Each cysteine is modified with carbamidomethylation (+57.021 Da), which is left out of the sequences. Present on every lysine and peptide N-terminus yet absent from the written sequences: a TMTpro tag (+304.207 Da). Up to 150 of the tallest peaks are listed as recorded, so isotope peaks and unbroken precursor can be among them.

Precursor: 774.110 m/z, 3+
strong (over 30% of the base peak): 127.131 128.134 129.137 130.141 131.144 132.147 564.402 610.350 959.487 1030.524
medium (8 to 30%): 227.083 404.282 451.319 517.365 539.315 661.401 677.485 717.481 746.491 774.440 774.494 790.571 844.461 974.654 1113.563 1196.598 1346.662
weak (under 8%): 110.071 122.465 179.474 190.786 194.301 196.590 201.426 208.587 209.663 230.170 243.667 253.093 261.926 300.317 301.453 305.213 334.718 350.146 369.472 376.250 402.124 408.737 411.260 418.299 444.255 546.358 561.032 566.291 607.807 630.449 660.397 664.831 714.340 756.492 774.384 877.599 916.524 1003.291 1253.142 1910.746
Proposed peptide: AYAPHDATTNPSLILK
Estimated confidence: 99%
PTMs: only the fixed ones
Calculated monoisotopic mass: 2319.3084 Da
Intensity explained: 77%
Bond coverage: 13 of 15
Neutral mass: 2319.308 Da
Annotated peaks: 110.071 Imm-H, 127.131 reporter ion, 128.134 reporter ion, 129.137 reporter ion, 130.141 reporter ion, 131.144 reporter ion, 132.147 reporter ion, 253.093 internal HD, 305.213 tag ion, 350.146 internal PHD, 376.250 b1, 411.260 internal PSLI, 451.319 y1, 539.315 b2, 564.402 y2, 566.291 b8++, 607.807 b9-H2O++, 610.350 b3, 664.831 b10-H2O++, 677.485 y3, 790.571 y4, 844.461 b5, 877.599 y5, 959.487 b6, 974.654 y6, 1030.524 b7, 1113.563 b8-H2O, 1346.662 b10

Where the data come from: Enzyme: trypsin. These spectra were measured on Orbitrap Exploris 480. Note that fragments of known charge are reported as if singly charged.